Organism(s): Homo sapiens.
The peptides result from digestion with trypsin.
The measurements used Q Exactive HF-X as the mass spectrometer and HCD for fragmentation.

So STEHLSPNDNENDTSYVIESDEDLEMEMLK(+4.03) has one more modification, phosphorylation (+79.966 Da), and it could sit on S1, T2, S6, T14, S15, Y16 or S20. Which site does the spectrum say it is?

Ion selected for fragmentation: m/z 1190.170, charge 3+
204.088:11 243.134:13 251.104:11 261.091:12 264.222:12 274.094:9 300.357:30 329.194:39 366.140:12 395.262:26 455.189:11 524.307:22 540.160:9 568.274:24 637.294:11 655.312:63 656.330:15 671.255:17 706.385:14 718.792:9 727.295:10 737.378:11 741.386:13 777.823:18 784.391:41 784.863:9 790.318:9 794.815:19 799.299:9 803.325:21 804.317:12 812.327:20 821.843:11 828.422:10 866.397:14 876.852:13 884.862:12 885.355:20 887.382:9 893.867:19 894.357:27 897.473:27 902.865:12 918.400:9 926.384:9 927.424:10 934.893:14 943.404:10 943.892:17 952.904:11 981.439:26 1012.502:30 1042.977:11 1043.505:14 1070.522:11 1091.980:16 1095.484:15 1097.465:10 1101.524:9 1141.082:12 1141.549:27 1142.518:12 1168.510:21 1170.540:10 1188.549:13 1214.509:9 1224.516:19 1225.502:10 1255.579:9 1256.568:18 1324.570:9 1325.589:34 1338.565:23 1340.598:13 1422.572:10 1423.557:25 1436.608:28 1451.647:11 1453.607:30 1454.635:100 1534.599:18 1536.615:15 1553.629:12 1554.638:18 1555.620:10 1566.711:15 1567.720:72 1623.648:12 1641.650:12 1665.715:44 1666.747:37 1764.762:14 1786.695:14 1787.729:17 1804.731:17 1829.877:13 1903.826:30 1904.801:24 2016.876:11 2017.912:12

Site: S20. Peptide: STEHLSPNDNENDTSYVIES(+79.97)DEDLEMEMLK(+4.03). There is a fit between y11 at 1423.557, y13 at 1665.715 and b17 at 1903.826 and S20, and none between y11 at 1423.557, y13 at 1665.715 and b17 at 1903.826 and Y16. Putting the modification on S20 matches y11 at 1423.557, y13 at 1665.715 and b17 at 1903.826; putting it on S15 does not. What is seen for y11 at 1423.557, y13 at 1665.715 and b17 at 1903.826 fits S20 and does not fit T14.

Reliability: 99%
Fragment ions: 264.222 = y2; 395.262 = y3; 524.307 = y4; 784.391 = y6; 897.473 = y7; 1012.502 = y8; 1141.549 = y9; 1256.568 = y10; 1423.557 = y11; 1665.715 = y13; 1764.762 = y14; 455.189 = b4; 568.274 = b5; 655.312 = b6; 866.397 = b8; 981.439 = b9; 1095.484 = b10; 1224.516 = b11; 1338.565 = b12; 1453.607 = b13; 727.295 = b13(2+); 1554.638 = b14; 777.823 = b14(2+); 1641.650 = b15; 1804.731 = b16; 902.865 = b16(2+); 1903.826 = b17; 2016.876 = b18; 1325.589 = y11-H3PO4; 1454.635 = y12-H3PO4; 1534.599 = y12-H2O; 1567.720 = y13-H3PO4; 1829.877 = y15-H3PO4; 2017.912 = y17-H3PO4; 637.294 = b6-H2O; 718.792 = b13-NH3(2+); 1536.615 = b14-H2O; 1623.648 = b15-H2O; 812.327 = b15-H2O(2+); 1786.695 = b16-H2O; 1787.729 = b16-NH3; 893.867 = b16-H2O(2+); 894.357 = b16-NH3(2+); 943.404 = b17-H2O(2+); 943.892 = b17-NH3(2+); 243.134 = int(IE); 251.104 = int(SY); 261.091 = int(EM)